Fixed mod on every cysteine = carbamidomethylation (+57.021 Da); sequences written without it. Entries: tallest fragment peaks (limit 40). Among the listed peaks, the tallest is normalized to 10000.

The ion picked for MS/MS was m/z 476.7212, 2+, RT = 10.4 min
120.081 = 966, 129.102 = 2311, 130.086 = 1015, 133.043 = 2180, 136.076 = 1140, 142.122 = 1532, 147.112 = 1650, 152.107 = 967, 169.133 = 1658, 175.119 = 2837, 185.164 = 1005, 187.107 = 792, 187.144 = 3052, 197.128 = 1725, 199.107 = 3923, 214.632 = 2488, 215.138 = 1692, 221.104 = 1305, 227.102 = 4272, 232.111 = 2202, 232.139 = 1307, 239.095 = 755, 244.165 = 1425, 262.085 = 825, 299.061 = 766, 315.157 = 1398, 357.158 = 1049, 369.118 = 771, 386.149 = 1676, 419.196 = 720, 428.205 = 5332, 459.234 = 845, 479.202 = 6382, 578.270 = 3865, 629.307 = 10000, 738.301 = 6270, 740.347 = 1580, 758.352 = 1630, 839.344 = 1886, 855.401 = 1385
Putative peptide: LTCVSCGR (confidence 0.99)
Cleavages seen: 6 of 7
Organism: Mus musculus
Observed mass: 951.428 Da
Peptide ends: one end was not made by the enzyme
Fragment ions: immonium C(cam) at 133.04; y1 at 175.12; a2 at 187.14; b2-H2O at 197.13; b2 at 215.14; y2 at 232.14; b3-H2O at 357.16; y4 at 479.20; y5 at 578.27; y6 at 738.30; y7 at 839.34

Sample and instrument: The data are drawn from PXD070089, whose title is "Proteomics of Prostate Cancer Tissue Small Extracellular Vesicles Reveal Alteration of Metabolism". The sample was taken from Mus musculus. Sample details: material: prostate tissue small extracellular vesicles; extract: ultracentrifugation with iodixanol density cushion. The enzyme used for digestion was trypsin. Acquisition details: instrument Q Exactive HF, fragmentation HCD.